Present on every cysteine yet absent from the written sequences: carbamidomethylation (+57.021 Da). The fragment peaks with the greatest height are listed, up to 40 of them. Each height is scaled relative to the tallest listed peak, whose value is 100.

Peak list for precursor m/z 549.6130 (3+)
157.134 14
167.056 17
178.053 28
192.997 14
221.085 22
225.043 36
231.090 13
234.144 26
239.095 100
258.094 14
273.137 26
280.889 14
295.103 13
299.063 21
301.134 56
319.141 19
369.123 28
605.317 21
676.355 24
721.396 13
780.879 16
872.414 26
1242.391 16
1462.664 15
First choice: LADREATDVAELESK
Est. probability: 90%
PTMs: none
Theoretical neutral mass: 1645.8159 Da
Bonds covered: 4 of 14
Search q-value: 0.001
Protein match: Dynamin-type G domain-containing protein (CHLRE_10g433050v5, A0A2K3DA00)
Protein positions: 312-326
Species: Chlamydomonas reinhardtii
Observed mass: 1645.817 Da
Peak labels: 234.144 is y2, 605.317 is y5, 676.355 is y6, 872.414 is b8, 157.134 is a2

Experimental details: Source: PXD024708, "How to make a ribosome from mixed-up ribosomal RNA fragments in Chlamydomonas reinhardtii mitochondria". Sample species: Chlamydomonas reinhardtii. The digestion used trypsin. Instrument of acquisition: Q Exactive.